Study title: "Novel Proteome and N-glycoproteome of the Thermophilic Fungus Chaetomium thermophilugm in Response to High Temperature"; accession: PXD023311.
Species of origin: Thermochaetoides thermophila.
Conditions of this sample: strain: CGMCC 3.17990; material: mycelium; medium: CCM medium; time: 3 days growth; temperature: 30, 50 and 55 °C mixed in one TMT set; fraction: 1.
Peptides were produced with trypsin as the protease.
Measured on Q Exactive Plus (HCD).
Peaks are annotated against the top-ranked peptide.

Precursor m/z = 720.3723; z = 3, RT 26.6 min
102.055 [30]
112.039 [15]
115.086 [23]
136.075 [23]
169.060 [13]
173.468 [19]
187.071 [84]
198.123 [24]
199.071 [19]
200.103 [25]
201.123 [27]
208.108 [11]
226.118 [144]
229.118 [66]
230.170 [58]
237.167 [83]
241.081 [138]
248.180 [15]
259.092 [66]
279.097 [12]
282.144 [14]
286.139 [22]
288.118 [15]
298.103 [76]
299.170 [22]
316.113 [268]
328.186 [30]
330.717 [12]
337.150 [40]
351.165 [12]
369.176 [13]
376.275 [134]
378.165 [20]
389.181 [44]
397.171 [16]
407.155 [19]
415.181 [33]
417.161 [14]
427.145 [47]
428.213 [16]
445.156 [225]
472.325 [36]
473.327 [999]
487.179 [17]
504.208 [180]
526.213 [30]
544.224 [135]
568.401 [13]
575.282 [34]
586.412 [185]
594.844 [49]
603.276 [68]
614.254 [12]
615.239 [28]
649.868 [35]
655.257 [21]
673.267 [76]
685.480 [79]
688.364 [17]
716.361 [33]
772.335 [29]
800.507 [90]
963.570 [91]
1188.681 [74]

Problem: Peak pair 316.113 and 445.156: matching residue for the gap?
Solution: The gap equals 129.043 and corresponds to glutamate (E), which has a residue mass of 129.043.

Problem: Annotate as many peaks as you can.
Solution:
y1 +K(tmt): 376.275
y2 +P: 473.327
y2++: 237.167
y3 +L: 586.412
y4 +V: 685.480
y5 +D: 800.507
y6 +Y: 963.570
y8 +PQ: 1188.681
y8++: 594.844
b2 +(ac)-SE: 259.092
b3 +G: 316.113
b4 +E: 445.156
b5 +V: 544.224
b6 +E: 673.267
b7 +V: 772.335
y3-H2O: 568.401
y9-H2O++: 649.868
b2-H2O: 241.081
b3-H2O: 298.103
b4-H2O: 427.145
b5-H2O: 526.213
b6-H2O: 655.257
a1: 102.055
a3: 288.118
a4: 417.161
int. EG-H2O: 169.060
int. EG: 187.071
int. QP-CO: 198.123
int. AQ: 200.103
int. EV-CO: 201.123
int. QP: 226.118
int. EV: 229.118
int. YD: 279.097
int. GEV: 286.139
int. VAQ: 299.170
int. VEV: 328.186
int. YDV: 378.165
int. PQY: 389.181
int. QYD: 407.155
int. EGEV: 415.181
int. EVAQ: 428.213
int. PQYD: 504.208
int. PQYDV: 603.276
int. PQYDVL: 716.361
Imm-Y: 136.075
intact tag: 230.170

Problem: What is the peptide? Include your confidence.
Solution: (ac)-SEGEVEVAQPQYDVLPK(tmt)
P(correct): 99%
Alternative assignments: nothing close

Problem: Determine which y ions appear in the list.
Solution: y1, y2, y3, y4, y5, y6 and y8.